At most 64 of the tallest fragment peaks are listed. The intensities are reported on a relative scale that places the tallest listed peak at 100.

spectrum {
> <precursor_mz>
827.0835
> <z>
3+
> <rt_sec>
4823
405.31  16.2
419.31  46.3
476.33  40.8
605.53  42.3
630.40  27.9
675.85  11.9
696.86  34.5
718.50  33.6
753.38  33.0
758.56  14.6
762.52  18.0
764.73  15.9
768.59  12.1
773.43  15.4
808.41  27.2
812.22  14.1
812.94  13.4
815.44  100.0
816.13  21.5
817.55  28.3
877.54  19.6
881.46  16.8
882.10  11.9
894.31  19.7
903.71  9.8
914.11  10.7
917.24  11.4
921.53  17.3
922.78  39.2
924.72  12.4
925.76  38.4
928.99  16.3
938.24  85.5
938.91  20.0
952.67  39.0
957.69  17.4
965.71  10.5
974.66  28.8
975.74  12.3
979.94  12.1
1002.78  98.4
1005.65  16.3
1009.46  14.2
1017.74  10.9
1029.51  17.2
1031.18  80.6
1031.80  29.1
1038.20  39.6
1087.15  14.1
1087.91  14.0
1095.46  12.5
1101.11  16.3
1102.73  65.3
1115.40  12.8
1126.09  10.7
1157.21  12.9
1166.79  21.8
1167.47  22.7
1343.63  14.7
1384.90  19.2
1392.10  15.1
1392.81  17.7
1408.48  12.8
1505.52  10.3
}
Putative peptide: YSPAPGGPPGAPTELLQQLEAEEK
Match confidence: probable
Other candidates: none
Theoretical neutral mass: 2478.2278 Da
Explained intensity: 54%
Backbone bonds with an ion: 13 of 23
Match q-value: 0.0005
Neutral mass: 2478.229 Da
Fragment assignments: [(1002.78, "b20^2+"), (938.24, "b19^2+"), (1031.18, "y20^2+"), (1102.73, "b22^2+"), (419.31, "b4"), (605.53, "y5"), (476.33, "y4"), (1038.20, "b21^2+"), (952.67, "b11"), (925.76, "y17^2+"), (696.86, "b15^2+"), (718.50, "y6"), (753.38, "b16^2+"), (974.66, "y8"), (817.55, "b17^2+"), (630.40, "b7"), (1167.47, "b23^2+"), (1392.81, "b15"), (881.46, "b10 or b18^2+"), (405.31, "y3"), (764.73, "y13^2+"), (1115.40, "y22^2+"), (975.74, "y8 iso1")]

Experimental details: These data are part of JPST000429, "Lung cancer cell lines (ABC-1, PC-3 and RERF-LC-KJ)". Biological source: Homo sapiens. Recorded for this sample: strain: PC-3; material: cells; health: lung adenocarcinoma. Cleaved with trypsin. The fragmentation method was CID, and the measurements were made on LTQ Orbitrap. Fragments were measured at unit resolution, so match them within 0.5 m/z.